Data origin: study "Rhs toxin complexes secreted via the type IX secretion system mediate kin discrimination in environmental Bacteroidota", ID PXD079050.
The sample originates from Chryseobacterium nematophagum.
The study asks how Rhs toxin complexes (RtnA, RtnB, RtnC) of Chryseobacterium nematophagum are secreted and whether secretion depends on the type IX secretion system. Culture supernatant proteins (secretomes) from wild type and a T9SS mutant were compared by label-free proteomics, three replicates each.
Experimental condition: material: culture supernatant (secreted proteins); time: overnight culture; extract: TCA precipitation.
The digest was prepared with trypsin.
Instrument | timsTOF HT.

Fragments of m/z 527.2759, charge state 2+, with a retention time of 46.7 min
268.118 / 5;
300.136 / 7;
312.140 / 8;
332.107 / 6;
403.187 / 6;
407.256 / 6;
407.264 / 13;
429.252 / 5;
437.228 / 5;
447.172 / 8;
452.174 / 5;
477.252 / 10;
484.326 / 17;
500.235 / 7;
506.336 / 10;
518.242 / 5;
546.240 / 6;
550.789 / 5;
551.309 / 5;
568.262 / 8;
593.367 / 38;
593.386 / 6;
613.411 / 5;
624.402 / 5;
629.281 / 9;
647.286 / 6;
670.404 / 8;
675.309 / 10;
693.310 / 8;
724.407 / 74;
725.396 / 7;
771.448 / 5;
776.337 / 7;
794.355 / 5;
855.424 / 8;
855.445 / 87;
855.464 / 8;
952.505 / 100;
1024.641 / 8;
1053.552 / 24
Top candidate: TPMMSVFLK (secure, 99%)
Modifications: none
Formula: C48H80N10O12S2
Measured neutral mass: 1052.537 Da
Peaks accounted for: 952.505 y8, 855.445 y7, 724.407 y6, 593.367 y5, 1053.552 parent, 407.264 y3, 506.336 y4, 629.281 b6-H2O, 693.310 int. PMMSVF, 447.172 int. PMMS, 312.140 b3-H2O, 776.337 b7-H2O, 647.286 b6, 546.240 int. PMMSV, 794.355 b7